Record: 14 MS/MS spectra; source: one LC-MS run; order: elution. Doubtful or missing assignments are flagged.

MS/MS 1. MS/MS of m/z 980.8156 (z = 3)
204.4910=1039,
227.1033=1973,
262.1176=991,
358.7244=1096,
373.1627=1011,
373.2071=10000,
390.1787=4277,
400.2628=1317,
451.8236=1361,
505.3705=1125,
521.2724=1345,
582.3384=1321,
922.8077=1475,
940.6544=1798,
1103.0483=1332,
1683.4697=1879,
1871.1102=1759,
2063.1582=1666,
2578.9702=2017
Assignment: FNQLLIHNNALSSMLM[+15.9949]GSHSNIEPEK
Estimated probability: 35%
Other candidates: FNQLLIHNNALSSM[+15.9949]LMGSHSNIEPEK (confidence 25%); none of these (confidence 40%)
Fragment matches under the best match: 373.2071 y3, 390.1787 b3, 262.1176 b2

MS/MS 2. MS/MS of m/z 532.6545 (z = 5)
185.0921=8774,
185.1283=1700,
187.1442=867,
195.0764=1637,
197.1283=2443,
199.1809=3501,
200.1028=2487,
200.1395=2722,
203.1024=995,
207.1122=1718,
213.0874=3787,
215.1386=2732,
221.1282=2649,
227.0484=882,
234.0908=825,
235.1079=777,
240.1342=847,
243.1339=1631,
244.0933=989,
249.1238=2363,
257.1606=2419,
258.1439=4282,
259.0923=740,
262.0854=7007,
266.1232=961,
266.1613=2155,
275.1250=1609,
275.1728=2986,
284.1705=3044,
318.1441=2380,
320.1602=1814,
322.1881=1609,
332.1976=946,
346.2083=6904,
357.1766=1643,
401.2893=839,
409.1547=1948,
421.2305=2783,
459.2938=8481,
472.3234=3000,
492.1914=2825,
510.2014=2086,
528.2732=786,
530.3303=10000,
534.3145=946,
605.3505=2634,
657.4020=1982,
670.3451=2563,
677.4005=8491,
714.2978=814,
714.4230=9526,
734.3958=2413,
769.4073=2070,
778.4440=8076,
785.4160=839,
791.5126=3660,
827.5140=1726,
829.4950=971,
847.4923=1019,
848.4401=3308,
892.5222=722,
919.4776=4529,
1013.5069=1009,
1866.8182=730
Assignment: TC[+57.0215]FTADATGHTMLYAVANEALHHK
Estimated probability: 90%
Monoisotopic mass: 2658.2319 Da | Precursor error: +1.6 ppm | Intensity explained: 21% | Cleavages seen: 10 of 23 | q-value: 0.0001 | Source protein: Fumarate reductase flavoprotein subunit (frdA, O06913) | Protein's organism: Helicobacter pylori
Fragment matches: 262.0854 b2, 919.4776 y8, 848.4401 y7, 284.1705 y2, 492.1914 b4-H2O, 421.2305 y3, 605.3505 y5, 734.3958 y6, 266.1613 y2-H2O, 510.2014 b4, 409.1547 b3, 534.3145 y4, 234.0908 a2

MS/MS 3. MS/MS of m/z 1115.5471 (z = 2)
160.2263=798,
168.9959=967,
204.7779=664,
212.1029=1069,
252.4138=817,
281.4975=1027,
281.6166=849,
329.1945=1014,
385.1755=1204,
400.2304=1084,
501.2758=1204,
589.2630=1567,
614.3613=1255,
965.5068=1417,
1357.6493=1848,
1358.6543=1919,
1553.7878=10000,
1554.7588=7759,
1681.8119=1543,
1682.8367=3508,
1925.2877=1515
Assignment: QTTAFGAPVWDDNNVITAGPR
Estimated probability: 90%
Monoisotopic mass: 2229.0814 Da | Precursor error: -0.8 ppm | Intensity explained: 55% | Cleavages seen: 7 of 20 | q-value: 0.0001 | Source protein: Catalase (katA, P77872) | Protein's organism: Helicobacter pylori
Fragment matches: 1553.7878 y14, 1358.6543 y12 M+1, 1357.6493 y12, 589.2630 b6-NH3, 1681.8119 y16, 614.3613 y6, 501.2758 y5, 385.1755 b4-NH3, 400.2304 y4, 212.1029 b2-H2O, 329.1945 y3

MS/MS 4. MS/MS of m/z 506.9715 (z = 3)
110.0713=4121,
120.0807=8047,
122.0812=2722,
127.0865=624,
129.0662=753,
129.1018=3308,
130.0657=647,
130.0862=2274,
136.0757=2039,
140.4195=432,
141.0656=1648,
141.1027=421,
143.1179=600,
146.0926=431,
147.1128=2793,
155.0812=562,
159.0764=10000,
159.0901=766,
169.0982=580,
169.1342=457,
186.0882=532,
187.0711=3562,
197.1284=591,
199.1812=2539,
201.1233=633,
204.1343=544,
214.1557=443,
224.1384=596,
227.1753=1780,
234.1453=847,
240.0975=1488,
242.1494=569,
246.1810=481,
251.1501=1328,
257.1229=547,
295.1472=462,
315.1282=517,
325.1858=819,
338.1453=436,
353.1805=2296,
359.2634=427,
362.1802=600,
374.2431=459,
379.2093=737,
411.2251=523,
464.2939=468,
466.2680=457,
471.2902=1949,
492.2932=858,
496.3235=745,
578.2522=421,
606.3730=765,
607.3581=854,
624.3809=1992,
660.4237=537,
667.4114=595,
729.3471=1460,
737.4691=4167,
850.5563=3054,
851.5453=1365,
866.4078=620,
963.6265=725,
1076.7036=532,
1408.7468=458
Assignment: DAQQLLIIQHLVK
Estimated probability: 99%
Monoisotopic mass: 1517.8930 Da | Precursor error: -0.2 ppm | Intensity explained: 54% | Cleavages seen: 11 of 12 | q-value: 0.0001 | Source protein: Pantothenate synthetase (panC, A0A1A9HCE6) | Protein's organism: Helicobacter pylori
Fragment matches: 159.0764 a2, 737.4691 y6, 110.0713 imm(H), 187.0711 b2, 129.1018 y1-H2O, 850.5563 y7, 147.1128 y1, 199.1812 int(LL-CO), 130.0862 y1-NH3, 624.3809 y5, 227.1753 int(LL), 251.1501 int(HL), 492.2932 int(IIQH), 607.3581 y5-NH3, 496.3235 y4, 379.2093 int(IQH), 963.6265 y8, 242.1494 int(QL), 257.1229 int(QQ), 1076.7036 y9, 315.1282 b3, 246.1810 y2, 214.1557 int(QL-CO), 359.2634 y3

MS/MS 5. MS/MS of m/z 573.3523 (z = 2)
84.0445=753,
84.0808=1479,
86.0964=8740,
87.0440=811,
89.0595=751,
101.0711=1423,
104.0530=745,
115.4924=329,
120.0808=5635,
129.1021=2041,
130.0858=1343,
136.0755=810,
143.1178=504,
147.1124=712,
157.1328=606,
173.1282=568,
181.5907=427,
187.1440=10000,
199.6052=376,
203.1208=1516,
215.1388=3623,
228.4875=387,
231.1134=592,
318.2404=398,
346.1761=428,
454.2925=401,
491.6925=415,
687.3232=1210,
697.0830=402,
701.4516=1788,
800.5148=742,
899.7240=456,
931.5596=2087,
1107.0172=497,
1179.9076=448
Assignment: TIMVGLSLALK
Estimated probability: 90%
Monoisotopic mass: 1144.6890 Da | Precursor error: +0.9 ppm | Intensity explained: 67% | Cleavages seen: 4 of 10 | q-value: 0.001 | Source protein: Biopolymer transport protein ExbB (exbB, O25897) | Protein's organism: Helicobacter pylori
Fragment matches: 187.1440 a2, 86.0964 imm(L/I), 215.1388 b2, 931.5596 y9, 129.1021 y1-H2O, 701.4516 y7, 203.1208 int(MV-CO), 84.0808 imm(K-NH3), 130.0858 y1-NH3, 104.0530 imm(M), 800.5148 y8, 147.1124 y1, 231.1134 int(MV), 346.1761 b3

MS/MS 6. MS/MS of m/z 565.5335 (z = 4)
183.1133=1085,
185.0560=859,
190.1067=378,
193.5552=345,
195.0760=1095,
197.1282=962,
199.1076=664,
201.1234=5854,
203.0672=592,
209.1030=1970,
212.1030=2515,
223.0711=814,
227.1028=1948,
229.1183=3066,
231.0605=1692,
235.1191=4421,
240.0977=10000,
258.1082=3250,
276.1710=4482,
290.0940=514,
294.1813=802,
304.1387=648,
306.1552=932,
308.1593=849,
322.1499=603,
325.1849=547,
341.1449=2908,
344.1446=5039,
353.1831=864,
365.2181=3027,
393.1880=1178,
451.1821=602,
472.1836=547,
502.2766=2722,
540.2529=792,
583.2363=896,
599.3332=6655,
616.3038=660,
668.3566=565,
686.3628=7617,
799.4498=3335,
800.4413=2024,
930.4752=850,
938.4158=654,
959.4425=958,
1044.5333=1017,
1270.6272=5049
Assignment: EQLDDIFKPENMLSPHAFK
Estimated probability: 99%
Monoisotopic mass: 2258.1042 Da | Precursor error: +0.3 ppm | Intensity explained: 85% | Cleavages seen: 10 of 18 | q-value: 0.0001 | Source protein: Aspartate ammonia-lyase (aspA, P56149) | Protein's organism: Helicobacter pylori
Fragment matches: 240.0977 b2-H2O, 686.3628 y6, 599.3332 y5, 201.1234 int(LS), 1270.6272 y11, 344.1446 int(LDD), 276.1710 y2-H2O, 235.1191 int(PH), 799.4498 y7, 258.1082 b2, 229.1183 int(LD), 365.2181 y3, 341.1449 int(PEN), 502.2766 y4, 209.1030 int(HA), 227.1028 int(PE), 231.0605 int(DD), 393.1880 int(SPHA), 183.1133 y3^2, 1044.5333 y9, 306.1552 int(PHA), 583.2363 b5-H2O, 353.1831 b3-H2O, 930.4752 y8, 294.1813 y2, 199.1076 int(PE-CO), 304.1387 int(SPH-H2O), 322.1499 int(SPH), 203.0672 int(DD-CO), 668.3566 y6-H2O, 472.1836 int(PENM)

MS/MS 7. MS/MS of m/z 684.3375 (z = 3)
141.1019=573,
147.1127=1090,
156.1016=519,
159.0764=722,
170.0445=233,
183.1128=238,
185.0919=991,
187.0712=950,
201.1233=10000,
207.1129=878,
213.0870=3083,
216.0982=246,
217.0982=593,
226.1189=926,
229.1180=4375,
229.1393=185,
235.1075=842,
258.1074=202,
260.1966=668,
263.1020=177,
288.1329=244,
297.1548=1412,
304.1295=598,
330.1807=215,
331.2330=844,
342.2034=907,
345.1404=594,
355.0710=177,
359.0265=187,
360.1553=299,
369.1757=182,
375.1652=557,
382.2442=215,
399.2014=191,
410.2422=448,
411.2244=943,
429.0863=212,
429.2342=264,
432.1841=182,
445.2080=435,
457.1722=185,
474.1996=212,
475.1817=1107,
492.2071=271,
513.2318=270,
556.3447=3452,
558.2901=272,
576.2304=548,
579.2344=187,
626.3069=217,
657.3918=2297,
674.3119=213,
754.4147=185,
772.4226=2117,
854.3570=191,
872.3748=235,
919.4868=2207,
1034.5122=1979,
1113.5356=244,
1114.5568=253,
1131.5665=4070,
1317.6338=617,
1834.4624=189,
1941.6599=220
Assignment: DILSFSAGEPDFDTPQAIK
Estimated probability: 99%
Monoisotopic mass: 2049.9895 Da | Precursor error: +0.6 ppm | Intensity explained: 86% | Cleavages seen: 13 of 18 | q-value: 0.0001
Fragment matches: 201.1233 a2, 229.1180 b2, 1131.5665 y10, 556.3447 y5, 213.0870 int(PD), 657.3918 y6, 919.4868 y8, 772.4226 y7, 1034.5122 y9, 297.1548 int(PQA), 475.1817 int(PDFD), 147.1127 y1, 185.0919 int(PD-CO), 187.0712 int(GE), 411.2244 b4-H2O, 226.1189 int(PQ), 342.2034 b3, 207.1129 int(SF-CO), 331.2330 y3, 235.1075 int(SF), 159.0764 int(SA), 260.1966 y2, 1317.6338 y12, 345.1404 int(SAGE), 217.0982 int(SF-H2O), 576.2304 int(PDFDT), 410.2422 int(PQAI), 360.1553 int(PDF), 558.2901 b5-H2O, 429.2342 b4, 216.0982 int(SAG), 258.1074 int(AGE), 754.4147 y7-H2O, 263.1020 int(DF)

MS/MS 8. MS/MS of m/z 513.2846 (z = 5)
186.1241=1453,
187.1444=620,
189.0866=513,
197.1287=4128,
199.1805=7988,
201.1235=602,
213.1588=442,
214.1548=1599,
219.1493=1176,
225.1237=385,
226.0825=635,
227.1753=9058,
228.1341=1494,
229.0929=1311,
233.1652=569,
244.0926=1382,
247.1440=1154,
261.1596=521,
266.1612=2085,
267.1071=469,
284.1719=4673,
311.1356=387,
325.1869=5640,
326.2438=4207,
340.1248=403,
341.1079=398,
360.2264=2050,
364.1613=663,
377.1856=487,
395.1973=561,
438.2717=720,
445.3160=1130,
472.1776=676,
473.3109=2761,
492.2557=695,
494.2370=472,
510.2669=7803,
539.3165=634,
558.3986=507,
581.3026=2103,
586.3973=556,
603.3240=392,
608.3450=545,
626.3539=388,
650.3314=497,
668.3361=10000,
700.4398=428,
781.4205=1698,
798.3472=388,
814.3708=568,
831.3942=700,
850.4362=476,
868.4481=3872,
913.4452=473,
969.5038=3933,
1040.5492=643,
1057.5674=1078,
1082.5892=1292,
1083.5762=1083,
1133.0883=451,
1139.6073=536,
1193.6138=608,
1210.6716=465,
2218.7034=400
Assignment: LIVFLNENNVPVQLTSISAPEHK
Estimated probability: 99%
Monoisotopic mass: 2561.3853 Da | Precursor error: +0.5 ppm | Intensity explained: 88% | Cleavages seen: 14 of 22 | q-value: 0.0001 | Source protein: Bacterial non-heme ferritin (ftnA, P52093) | Protein's organism: Helicobacter pylori
Fragment matches: 668.3361 y6, 227.1753 b2, 199.1805 a2, 510.2669 y4, 325.1869 int(PVQ), 284.1719 y2, 326.2438 b3, 197.1287 int(VP), 969.5038 y9, 868.4481 y8, 473.3109 b4, 581.3026 y5, 266.1612 y2-H2O, 360.2264 int(IVF), 781.4205 y7, 228.1341 int(LN), 244.0926 int(NE), 229.0929 int(NN), 1082.5892 y10, 219.1493 int(VF-CO), 247.1440 int(VF), 445.3160 a4, 1057.5674 b9, 438.2717 int(PVQL), 492.2557 y4-H2O, 472.1776 int(NENN), 364.1613 int(PEH), 1040.5492 b9-NH3, 226.0825 int(NE-H2O), 539.3165 int(PVQLT), 1193.6138 y11-NH3, 201.1235 int(SI), 233.1652 int(FL-CO), 586.3973 b5, 1139.6073 b10-NH3, 261.1596 int(FL), 189.0866 int(TS), 558.3986 a5, 650.3314 y6-H2O, 850.4362 y8-H2O, 267.1071 int(EH), 213.1588 int(IV), 700.4398 b6, 626.3539 int(PVQLTS)

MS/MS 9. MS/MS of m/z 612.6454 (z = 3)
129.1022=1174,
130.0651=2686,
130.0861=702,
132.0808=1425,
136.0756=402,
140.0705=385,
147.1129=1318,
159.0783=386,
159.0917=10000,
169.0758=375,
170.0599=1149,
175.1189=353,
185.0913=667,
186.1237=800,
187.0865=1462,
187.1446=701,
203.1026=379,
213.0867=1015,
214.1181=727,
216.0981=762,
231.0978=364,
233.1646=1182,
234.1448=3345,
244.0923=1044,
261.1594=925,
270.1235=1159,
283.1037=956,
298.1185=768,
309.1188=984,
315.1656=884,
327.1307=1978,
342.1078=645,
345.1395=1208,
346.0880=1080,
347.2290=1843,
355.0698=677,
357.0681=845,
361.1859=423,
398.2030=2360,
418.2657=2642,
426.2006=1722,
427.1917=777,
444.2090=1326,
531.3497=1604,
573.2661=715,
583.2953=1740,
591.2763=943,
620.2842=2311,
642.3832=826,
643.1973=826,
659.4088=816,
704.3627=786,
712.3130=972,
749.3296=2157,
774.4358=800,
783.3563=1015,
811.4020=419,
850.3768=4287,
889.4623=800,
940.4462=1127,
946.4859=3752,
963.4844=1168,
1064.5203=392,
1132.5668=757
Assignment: ETNVFLWGDDQIALSK
Estimated probability: 99%
Monoisotopic mass: 1834.9101 Da | Precursor error: +2.3 ppm | Intensity explained: 56% | Cleavages seen: 14 of 15 | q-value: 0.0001 | Source protein: Large ribosomal subunit protein uL10 (rplJ, Q9ZK22) | Protein's organism: Helicobacter pylori
Fragment matches: 159.0917 imm(W), 946.4859 y9, 234.1448 y2, 418.2657 y4, 327.1307 b3-H2O, 347.2290 y3, 426.2006 b4-H2O, 531.3497 y5, 444.2090 b4, 147.1129 y1, 345.1395 b3, 233.1646 int(FL-CO), 129.1022 y1-H2O, 244.0923 int(DQ), 213.0867 b2-H2O, 591.2763 b5, 261.1594 int(FL), 315.1656 int(TNV), 642.3832 y6-NH3, 659.4088 y6, 774.4358 y7, 186.1237 int(NV-CO), 889.4623 y8, 704.3627 b6, 216.0981 int(TN), 1132.5668 y10, 214.1181 int(NV), 573.2661 b5-H2O, 130.0861 y1-NH3, 361.1859 int(NVF), 203.1026 a2, 231.0978 b2

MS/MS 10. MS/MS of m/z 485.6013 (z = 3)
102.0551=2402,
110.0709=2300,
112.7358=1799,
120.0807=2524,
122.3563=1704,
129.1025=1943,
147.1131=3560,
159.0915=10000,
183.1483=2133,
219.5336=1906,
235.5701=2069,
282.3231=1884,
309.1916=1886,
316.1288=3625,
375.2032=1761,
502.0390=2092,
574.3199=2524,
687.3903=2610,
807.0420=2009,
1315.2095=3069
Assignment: WELEIPLEQGIK
Estimated probability: 90%
Monoisotopic mass: 1453.7817 Da | Precursor error: +0.3 ppm | Intensity explained: 50% | Cleavages seen: 4 of 11 | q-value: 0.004
Fragment matches: 159.0915 imm(W), 316.1288 b2, 147.1131 y1, 687.3903 y6, 574.3199 y5, 102.0551 imm(E), 129.1025 y1-H2O

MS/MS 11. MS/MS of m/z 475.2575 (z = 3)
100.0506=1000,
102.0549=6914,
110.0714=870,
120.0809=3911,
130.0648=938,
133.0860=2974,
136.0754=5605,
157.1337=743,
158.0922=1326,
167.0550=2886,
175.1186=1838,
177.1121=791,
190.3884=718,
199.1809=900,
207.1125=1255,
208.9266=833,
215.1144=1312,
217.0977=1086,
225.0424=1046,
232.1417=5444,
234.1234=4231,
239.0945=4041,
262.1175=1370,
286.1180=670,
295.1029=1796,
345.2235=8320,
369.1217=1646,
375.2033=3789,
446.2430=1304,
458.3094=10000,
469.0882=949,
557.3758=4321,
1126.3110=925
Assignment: NFIAYEEVLLGR
Estimated probability: 99%
Monoisotopic mass: 1422.7507 Da | Precursor error: -0.0 ppm | Intensity explained: 70% | Cleavages seen: 8 of 11 | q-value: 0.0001
Fragment matches: 458.3094 y4, 345.2235 y3, 102.0549 imm(E), 136.0754 imm(Y), 232.1417 y2, 557.3758 y5, 234.1234 a2, 120.0809 imm(F), 375.2033 b3, 175.1186 y1, 262.1175 b2, 158.0922 y1-NH3, 215.1144 y2-NH3, 446.2430 b4

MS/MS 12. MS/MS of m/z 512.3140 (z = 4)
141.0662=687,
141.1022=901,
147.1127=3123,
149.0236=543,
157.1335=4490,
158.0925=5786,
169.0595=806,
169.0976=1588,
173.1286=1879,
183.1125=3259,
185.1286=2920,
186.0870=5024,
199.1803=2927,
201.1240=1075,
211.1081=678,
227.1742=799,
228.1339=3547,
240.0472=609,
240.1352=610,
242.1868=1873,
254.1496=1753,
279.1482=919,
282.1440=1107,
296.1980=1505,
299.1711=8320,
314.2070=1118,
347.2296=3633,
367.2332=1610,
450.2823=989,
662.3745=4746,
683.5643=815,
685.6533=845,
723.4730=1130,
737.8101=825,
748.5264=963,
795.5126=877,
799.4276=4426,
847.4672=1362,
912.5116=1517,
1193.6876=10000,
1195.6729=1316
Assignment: INALLSLKPALLHSLDSLK
Estimated probability: 90%
Monoisotopic mass: 2045.2249 Da | Precursor error: +1.0 ppm | Intensity explained: 82% | Cleavages seen: 8 of 18 | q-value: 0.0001 | Source protein: Pyridoxal phosphate homeostasis protein (HP_0395, O25156) | Protein's organism: Helicobacter pylori
Fragment matches: 1193.6876 y11, 299.1711 b3, 158.0925 int(NA-CO), 186.0870 int(NA), 662.3745 y6, 157.1335 int(AL-CO), 799.4276 y7, 347.2296 y3, 228.1339 b2, 183.1125 int(LS-H2O), 147.1127 y1, 199.1803 int(LL-CO), 185.1286 int(AL), 173.1286 int(LS-CO), 242.1868 y2-H2O, 169.0976 int(PA), 912.5116 y8, 296.1980 int(LLS-H2O), 314.2070 int(LLS), 282.1440 b3-NH3, 201.1240 int(LS), 141.1022 int(PA-CO), 227.1742 int(LL), 211.1081 b2-NH3

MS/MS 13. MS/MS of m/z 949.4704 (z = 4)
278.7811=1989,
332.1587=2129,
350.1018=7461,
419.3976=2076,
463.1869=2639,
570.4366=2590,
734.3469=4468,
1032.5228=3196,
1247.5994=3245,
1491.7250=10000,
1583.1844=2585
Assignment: HFNEQAGKLPSVSFSVISM[+15.9949]DLPFSQGQIC[+57.0215]GAEGIK
Estimated probability: 60%
Other candidates: none of these (confidence 40%)
Fragment matches: 1491.7250 y14, 350.1018 int(SM[+15.9949]D), 734.3469 y7, 1247.5994 y12, 1032.5228 y10, 463.1869 int(ISM[+15.9949]D), 332.1587 int(PFS)

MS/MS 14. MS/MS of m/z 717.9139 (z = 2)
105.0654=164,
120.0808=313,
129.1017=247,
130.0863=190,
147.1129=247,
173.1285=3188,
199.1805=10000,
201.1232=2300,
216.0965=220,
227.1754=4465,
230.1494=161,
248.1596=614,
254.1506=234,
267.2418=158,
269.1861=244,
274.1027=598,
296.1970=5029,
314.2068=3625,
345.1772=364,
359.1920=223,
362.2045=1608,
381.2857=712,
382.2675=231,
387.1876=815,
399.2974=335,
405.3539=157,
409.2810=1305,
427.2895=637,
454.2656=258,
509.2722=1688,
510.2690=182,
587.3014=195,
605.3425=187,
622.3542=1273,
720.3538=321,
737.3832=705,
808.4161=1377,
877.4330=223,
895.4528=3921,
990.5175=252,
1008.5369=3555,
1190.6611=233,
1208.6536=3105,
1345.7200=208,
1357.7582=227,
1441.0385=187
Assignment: LISILSADLFNTK
Estimated probability: 99%
Monoisotopic mass: 1433.8130 Da | Precursor error: +0.2 ppm | Intensity explained: 93% | Cleavages seen: 11 of 12 | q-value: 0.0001
Fragment matches: 199.1805 a2, 296.1970 b3-H2O, 227.1754 b2, 895.4528 y8, 314.2068 b3, 1008.5369 y9, 173.1285 int(IS-CO), 1208.6536 y11, 201.1232 int(IS), 509.2722 y4, 362.2045 y3, 808.4161 y7, 409.2810 b4-H2O, 622.3542 y5, 387.1876 int(LSAD), 737.3832 y6, 427.2895 b4, 248.1596 y2, 274.1027 int(SAD), 345.1772 y3-NH3, 399.2974 a4, 720.3538 y6-NH3, 120.0808 imm(F), 990.5175 y9-H2O, 129.1017 y1-H2O, 147.1129 y1, 216.0965 int(NT), 130.0863 y1-NH3, 230.1494 y2-H2O

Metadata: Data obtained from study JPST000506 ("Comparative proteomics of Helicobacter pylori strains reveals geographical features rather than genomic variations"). Experimental condition: organism: Helicobacter pylori. The peptides result from digestion with trypsin.